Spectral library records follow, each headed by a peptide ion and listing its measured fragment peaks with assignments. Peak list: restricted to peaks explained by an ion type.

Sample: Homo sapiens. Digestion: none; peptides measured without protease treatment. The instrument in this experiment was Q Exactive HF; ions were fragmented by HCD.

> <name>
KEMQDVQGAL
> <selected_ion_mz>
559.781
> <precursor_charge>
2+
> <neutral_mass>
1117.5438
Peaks
[84.045,208] <immonium E-H2O>
[84.081,577] <immonium K-NH3>
[86.097,869] <immonium L/I>
[101.072,439] <immonium Q>
[101.108,48] <a1>
[102.056,46] <immonium E>
[104.053,64] <immonium M>
[132.102,999] <y1>
[203.139,226] <y2>
[240.135,65] <b2-H2O>
[242.150,38] <y3-H2O>
[257.125,73] <int. QGA>
[260.161,56] <y3>
[343.161,49] <int. QDV>
[366.174,61] <b6++>
[370.209,73] <y4-H2O>
[375.134,41] <int. MQD>
[388.220,38] <y4>
[389.186,52] <b3>
[450.201,43] <b8-NH3++>
[458.714,147] <b8++>
[471.221,38] <int. QDVQ>
[474.203,37] <int. MQDV>
[517.244,82] <b4>
[632.273,231] <b5>
[703.343,40] <a6>
[713.330,39] <b6-H2O>
[731.341,219] <b6>
[859.401,75] <b7>
[899.394,50] <b8-NH3>
[916.421,165] <b8>
[987.457,72] <b9>
Chance of being right: 99%

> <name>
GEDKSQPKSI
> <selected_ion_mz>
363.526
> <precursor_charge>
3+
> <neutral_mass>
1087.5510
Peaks
[84.045,594] <immonium E-H2O>
[84.081,681] <immonium K-NH3>
[86.097,999] <immonium L/I>
[88.040,100] <immonium D>
[101.071,142] <immonium Q>
[102.055,493] <immonium E>
[132.102,226] <y1>
[159.077,902] <a2>
[187.072,418] <b2>
[201.124,115] <y2-H2O>
[219.134,232] <y2>
[313.187,63] <int. PKS>
[347.230,80] <y3>
[444.282,405] <y4>
[451.751,157] <y8++>
[459.220,105] <int. DKSQ>
[659.374,66] <y6>
Chance of being right: 99%

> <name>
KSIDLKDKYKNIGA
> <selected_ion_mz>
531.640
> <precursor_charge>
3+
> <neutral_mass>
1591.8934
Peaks
[136.076,239] <immonium Y>
[147.077,646] <y2>
[199.108,335] <b2-NH3>
[260.161,199] <y3>
[316.151,505] <int. SID>
[427.218,342] <b4-NH3>
[444.245,453] <b4>
[502.299,492] <y5>
[525.964,624] <parent-NH3+++>
[557.331,145] <b5>
[575.335,425] <y10++>
[632.850,251] <y11++>
[658.369,160] <b11-H2O++>
[665.362,308] <y6>
[689.391,321] <y12++>
[724.398,177] <y13-NH3++>
[732.907,999] <y13++>
[793.459,190] <y7>
[908.484,290] <y8>
Chance of being right: 99%